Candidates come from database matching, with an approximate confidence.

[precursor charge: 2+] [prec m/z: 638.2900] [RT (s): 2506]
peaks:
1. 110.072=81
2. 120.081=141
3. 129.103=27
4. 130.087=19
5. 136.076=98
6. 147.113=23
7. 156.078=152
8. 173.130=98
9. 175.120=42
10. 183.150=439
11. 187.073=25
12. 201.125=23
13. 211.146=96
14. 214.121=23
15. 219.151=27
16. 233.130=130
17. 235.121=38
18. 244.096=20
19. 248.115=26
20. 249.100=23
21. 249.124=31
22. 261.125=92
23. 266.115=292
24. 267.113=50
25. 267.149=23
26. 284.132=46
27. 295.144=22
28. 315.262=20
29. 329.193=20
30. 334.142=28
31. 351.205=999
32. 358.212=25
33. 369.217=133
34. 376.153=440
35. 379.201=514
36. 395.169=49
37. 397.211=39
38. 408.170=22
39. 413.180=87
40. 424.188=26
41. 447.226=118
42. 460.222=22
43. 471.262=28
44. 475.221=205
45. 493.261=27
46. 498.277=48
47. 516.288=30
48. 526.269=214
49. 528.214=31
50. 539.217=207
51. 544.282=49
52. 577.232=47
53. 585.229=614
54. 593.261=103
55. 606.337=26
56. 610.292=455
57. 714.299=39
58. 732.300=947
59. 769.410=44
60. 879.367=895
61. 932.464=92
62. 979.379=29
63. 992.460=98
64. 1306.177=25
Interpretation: EGPIFFGDEQH (confidence 99%)
Modified residues: none; Calculated mass: 1274.5568 Da; Protein: Folliculin (FLCN, Q8NFG4); Position in protein: 138-148; Observed mass: 1274.565 Da; Residues the ladder does not order: E1-G2
Peak identities: 156.078 = y(1) | 284.132 = y(2) | 413.180 = y(3) | 528.214 = y(4) | 585.229 = y(5) | 732.300 = y(6) | 879.367 = y(7) | 992.460 = y(8) | 187.073 = b(2) | 397.211 = b(4) | 544.282 = b(5) | 267.113 = y(2)-NH3 | 395.169 = y(3)-H2O | 714.299 = y(6)-H2O | 266.115 = b(3)-H2O | 379.201 = b(4)-H2O | 526.269 = b(5)-H2O | 369.217 = a(4) | 516.288 = a(5) | 183.150 = internal PI-CO | 211.146 = internal PI | 267.149 = internal FF-CO | 295.144 = internal FF | 110.072 = immonium H | 120.081 = immonium F

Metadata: Taxon: Homo sapiens. Fragmentation was carried out by HCD.